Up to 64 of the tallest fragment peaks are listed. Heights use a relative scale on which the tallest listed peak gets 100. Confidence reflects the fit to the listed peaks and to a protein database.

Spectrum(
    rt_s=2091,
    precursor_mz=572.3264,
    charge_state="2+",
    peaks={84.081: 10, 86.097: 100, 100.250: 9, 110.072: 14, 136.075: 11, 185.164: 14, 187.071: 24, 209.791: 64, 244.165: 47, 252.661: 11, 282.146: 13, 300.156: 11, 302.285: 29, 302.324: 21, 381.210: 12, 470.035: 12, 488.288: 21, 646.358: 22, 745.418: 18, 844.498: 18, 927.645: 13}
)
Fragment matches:
y2 +PK 244.165
y4 +PF 488.288
y6 +SA 646.358
y7 +V 745.418
y8 +V 844.498
b2 +EG 187.071
b3 +L 300.156
b3-H2O 282.146
b4-H2O 381.210
imm K-NH3 84.081
imm L/I 86.097
Sequences that fit:
* EGLVVSAPFPK (high)
Elemental formula: C54H86N12O15 | Theoretical neutral mass: 1142.6336 Da | Precursor error: +4.1 ppm | Intensity explained: 60% | Bonds covered: 6 of 10 | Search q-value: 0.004

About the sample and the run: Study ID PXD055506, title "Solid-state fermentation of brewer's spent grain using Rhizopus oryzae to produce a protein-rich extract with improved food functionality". Organisms in this study: Hordeum vulgare and Rhizopus arrhizus. Brewer's spent grain, a brewing side stream, was fermented in solid state with the edible fungus Rhizopus oryzae to make a protein-rich extract for food use. Proteomics characterised the protein composition of raw and fermented spent grain and of protein extracts made from fermented and non-fermented grain, including different fermentation times. Protein digestion was performed with trypsin. The fragmentation method was HCD, and the measurements were made on Q Exactive HF.